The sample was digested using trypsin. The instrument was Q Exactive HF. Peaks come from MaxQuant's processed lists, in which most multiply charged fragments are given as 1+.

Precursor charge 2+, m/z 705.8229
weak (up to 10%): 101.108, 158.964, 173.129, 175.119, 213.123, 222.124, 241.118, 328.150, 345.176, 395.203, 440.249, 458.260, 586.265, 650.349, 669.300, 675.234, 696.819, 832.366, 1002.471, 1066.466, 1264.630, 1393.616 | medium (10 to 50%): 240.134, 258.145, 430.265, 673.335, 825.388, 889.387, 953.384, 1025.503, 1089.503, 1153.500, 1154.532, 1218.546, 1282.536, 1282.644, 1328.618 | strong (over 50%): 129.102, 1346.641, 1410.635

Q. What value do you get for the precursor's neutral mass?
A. Neutral mass: 1409.631 Da; formula: (m/z − 1.00728) × 2.

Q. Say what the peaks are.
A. a1 (101.11), y1 (175.12), b2-H2O (240.13), b2-NH3 (241.12), b2 (258.15), b3-NH3 (328.15), b3 (345.18), a4 (430.27), b4-H2O (440.25), b4 (458.26), y4 (586.27), y5-CH4SO (669.30), precursor-H2O^2+ (696.82), b7 (825.39), y6-CH4SO (832.37), y7-CH4SO (889.39), y7 (953.38), y8-CH4SO (1002.47), y8 (1066.47), y9-CH4SO (1089.50), y9 (1153.50), y10-CH4SO (1218.55), y10 (1282.54), precursor (1410.64)

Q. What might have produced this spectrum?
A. KESIGYM(+15.99)TM(+15.99)YR
Match confidence: high, 99%

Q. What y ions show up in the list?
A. y1, y4, y7, y8, y9 and y10.